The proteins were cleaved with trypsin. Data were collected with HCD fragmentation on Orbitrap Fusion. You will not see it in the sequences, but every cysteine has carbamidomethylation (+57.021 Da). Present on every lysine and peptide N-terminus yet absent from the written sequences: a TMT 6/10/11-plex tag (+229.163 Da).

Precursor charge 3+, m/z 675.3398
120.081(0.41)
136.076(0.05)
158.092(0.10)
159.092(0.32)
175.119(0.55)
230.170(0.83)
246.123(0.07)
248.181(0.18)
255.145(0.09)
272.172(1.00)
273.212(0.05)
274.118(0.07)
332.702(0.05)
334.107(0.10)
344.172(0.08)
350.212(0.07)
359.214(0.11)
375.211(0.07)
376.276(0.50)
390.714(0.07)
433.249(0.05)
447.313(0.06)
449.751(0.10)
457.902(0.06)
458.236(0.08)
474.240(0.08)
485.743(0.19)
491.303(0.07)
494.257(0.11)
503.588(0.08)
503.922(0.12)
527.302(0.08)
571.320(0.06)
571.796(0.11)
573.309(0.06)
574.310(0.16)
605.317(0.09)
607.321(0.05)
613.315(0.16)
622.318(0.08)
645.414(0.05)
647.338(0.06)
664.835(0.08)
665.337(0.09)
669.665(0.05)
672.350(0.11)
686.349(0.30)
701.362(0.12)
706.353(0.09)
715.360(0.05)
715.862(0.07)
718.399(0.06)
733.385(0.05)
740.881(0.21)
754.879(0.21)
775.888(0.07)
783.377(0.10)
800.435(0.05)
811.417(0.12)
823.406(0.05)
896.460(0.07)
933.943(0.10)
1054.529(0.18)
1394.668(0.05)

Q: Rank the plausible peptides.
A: EDRPQDGTLSTFSWR
Confidence: 0.99

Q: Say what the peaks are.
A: 120.081 immonium F | 158.092 y1-17 | 159.092 immonium W | 175.119 y1 | 230.170 whole tag | 344.172 y2-17 | 359.214 b1 | 474.240 b2 | 485.743 b6^2 | 613.315 b3-17 | 664.835 b10^2 | 665.337 b10^2 isotope | 669.665 precursor-17^3 | 706.353 b11-18^2 | 715.360 b11^2 | 715.862 b11^2 isotope | 775.888 y13^2 | 783.377 y6 | 823.406 b13-18^2 | 896.460 y7 | 1054.529 y9 | 1394.668 y12

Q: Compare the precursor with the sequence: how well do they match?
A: Calculated m/z 675.3393 implies an error of +0.7 ppm.